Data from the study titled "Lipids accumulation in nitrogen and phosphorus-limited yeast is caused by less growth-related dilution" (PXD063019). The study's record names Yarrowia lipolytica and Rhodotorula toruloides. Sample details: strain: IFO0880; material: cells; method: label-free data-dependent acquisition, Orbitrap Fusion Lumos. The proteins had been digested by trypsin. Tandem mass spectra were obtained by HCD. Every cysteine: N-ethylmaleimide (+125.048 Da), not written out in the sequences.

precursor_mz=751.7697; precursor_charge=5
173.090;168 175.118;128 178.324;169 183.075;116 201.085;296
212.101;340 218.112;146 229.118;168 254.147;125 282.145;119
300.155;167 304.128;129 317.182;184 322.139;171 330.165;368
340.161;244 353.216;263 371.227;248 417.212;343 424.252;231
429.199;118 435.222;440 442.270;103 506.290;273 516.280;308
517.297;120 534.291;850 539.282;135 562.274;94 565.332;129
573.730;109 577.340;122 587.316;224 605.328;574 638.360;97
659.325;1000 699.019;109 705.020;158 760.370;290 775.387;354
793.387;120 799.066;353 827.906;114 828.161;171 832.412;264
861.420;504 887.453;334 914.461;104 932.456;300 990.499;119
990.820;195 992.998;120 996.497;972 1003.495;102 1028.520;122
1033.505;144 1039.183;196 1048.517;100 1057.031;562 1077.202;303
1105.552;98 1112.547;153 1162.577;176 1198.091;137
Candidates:
1. EAVEPNQPANAQLREDRLPNPSNPNAATTPSYHR, probability 0.90
PTMs: none
Chemical formula: C158H248N52O55
Calculated mass: 3753.8208 Da
Error: -2.3 ppm
Share of listed intensity explained: 35%
Bond coverage: 13 of 33
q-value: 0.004
Measured neutral mass: 3753.812 Da
Fragment annotation: 175.118 y1+ +R | 562.274 y4+ +SYH | 659.325 y5+ +P | 330.165 y5++ | 760.370 y6+ +T | 861.420 y7+ +T | 932.456 y8+ +A | 1003.495 y9+ +A | 996.497 y27+++ | 1039.183 y28+++ +Q | 1077.202 y29+++ +N | 201.085 b2+ +EA | 300.155 b3+ +V | 429.199 b4+ +E | 183.075 b2-H2O+ | 282.145 b3-H2O+ | 173.090 a2+ | 340.161 int(PNQ)